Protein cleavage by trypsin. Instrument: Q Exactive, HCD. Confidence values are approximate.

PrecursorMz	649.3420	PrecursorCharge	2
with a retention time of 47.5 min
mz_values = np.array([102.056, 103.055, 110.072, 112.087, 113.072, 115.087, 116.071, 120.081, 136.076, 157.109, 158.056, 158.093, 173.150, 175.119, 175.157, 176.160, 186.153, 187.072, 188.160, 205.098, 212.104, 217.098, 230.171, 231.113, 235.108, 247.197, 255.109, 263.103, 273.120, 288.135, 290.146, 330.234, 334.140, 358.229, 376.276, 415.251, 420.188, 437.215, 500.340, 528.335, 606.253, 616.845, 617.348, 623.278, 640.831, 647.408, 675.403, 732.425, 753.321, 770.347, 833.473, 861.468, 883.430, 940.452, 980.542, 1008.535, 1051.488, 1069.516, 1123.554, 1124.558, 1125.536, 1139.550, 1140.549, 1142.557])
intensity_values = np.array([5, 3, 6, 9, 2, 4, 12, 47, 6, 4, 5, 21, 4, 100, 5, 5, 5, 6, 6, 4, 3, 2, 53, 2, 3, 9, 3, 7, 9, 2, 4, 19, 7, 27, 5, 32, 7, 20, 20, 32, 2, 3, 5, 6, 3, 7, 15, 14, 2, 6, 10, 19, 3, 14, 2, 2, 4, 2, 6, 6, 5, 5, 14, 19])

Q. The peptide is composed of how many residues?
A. 9 residues long.

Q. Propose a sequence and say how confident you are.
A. {"(tmt)-QGIFGEFDR": "99%"}

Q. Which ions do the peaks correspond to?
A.
ion	m/z
imm E	102.056
imm R-NH3	112.087
imm F	120.081
y1-H2O	157.109
y1-NH3	158.093
y1	175.119
GE internal	187.072
FG internal	205.098
intact tag	230.171
FD-CO internal	235.108
FD internal	263.103
y2-NH3	273.120
y2	290.146
a1	330.234
FGE internal	334.140
b1	358.229
b2	415.251
y3-NH3	420.188
y3	437.215
a3	500.340
b3	528.335
y5-NH3	606.253
y5	623.278
parent-NH3^2	640.831
a4	647.408
b4	675.403
b5	732.425
y6-NH3	753.321
y6	770.347
a6	833.473
b6	861.468
y7	883.430
y8	940.452
a7	980.542
b7	1008.535
b8	1123.554
b8+i	1124.558

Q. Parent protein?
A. Xin actin-binding repeat-containing protein 2 (Xirp2, Q4U4S6), residues 2544 to 2552.

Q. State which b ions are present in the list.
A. b1, b2, b3, b4, b5, b6, b7 and b8.